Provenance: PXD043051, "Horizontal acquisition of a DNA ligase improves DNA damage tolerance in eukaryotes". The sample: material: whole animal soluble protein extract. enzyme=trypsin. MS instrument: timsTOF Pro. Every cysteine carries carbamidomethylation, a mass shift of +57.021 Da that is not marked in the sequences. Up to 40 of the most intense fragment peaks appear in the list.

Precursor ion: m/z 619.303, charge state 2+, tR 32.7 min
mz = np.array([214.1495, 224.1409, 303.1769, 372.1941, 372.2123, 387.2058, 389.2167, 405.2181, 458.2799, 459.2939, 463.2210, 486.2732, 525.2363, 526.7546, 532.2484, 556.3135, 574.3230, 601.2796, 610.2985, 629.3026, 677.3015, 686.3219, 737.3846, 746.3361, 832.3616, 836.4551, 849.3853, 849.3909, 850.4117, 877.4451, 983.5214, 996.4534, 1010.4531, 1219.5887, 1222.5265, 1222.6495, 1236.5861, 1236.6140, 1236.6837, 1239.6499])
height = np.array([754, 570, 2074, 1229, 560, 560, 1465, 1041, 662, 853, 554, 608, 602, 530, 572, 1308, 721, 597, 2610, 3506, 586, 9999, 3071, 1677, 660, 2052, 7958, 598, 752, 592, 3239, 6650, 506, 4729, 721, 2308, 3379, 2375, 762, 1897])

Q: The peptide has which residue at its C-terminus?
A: Arginine, i.e. R.

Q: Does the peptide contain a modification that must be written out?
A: No modifications to list.

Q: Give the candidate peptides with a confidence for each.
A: QLFYGPNDQR
Estimated probability: 99%

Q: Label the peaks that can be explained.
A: 224.1409 is b2-H2O; 303.1769 is y2; 372.1941 is b3-NH3; 389.2167 is b3; 532.2484 is y4; 610.2985 is precursor-H2O++; 629.3026 is y5; 686.3219 is y6; 832.3616 is y7-NH3; 849.3853 is y7; 996.4534 is y8

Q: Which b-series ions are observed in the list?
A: b3.

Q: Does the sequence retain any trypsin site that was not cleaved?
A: The peptide contains none.

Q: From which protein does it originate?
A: Sphingomyelin phosphodiesterase 4 (EDS130_LOCUS15756, A0A814I2V1, Adineta ricciae), residues 741 to 750; the same sequence is also encoded elsewhere (other genes: 6).